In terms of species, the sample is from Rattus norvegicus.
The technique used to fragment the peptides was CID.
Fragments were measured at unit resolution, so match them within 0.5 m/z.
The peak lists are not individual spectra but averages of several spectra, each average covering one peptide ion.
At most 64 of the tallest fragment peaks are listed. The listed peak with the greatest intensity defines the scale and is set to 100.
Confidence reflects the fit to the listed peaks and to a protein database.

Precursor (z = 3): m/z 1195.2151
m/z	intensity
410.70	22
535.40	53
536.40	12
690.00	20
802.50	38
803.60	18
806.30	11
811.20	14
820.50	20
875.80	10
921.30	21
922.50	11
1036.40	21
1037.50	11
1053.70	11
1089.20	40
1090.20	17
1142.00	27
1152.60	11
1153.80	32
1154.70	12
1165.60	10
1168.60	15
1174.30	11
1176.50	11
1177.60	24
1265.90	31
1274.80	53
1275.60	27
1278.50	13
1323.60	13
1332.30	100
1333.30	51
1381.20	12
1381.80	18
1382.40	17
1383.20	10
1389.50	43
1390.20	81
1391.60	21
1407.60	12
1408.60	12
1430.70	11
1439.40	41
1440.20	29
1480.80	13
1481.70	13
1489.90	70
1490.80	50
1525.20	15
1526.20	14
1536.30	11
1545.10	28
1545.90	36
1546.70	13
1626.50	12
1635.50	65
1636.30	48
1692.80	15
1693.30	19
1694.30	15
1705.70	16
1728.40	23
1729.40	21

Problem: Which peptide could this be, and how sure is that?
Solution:
1. KADYQTVDDEIEANIEEIEANEEDIGDGFRR (99%)

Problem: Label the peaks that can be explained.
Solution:
535.40  y4
820.50  y7
410.70  y7 2+
690.00  y12 2+
875.80  y15 2+
1053.70  y18 2+
1089.20  y19 2+
1153.80  y20 2+
1274.80  y22 2+
1332.30  y23 2+
1389.50  y24 2+
1489.90  y26 2+
1635.50  y28 2+
1692.80  y29 2+
1728.40  y30 2+
1152.60  y30 3+
806.30  b7
921.30  b8
1036.40  b9
1165.60  b10
1278.50  b11
1407.60  b12
1705.70  b15
1382.40  b24 2+
1525.20  b27 2+
1176.50  y10-NH3
1480.80  y26-H2O 2+
1439.40  y25 2+ or b25 2+
536.40  y4 M+1
1037.50  b9 M+1
1408.60  b12 M+1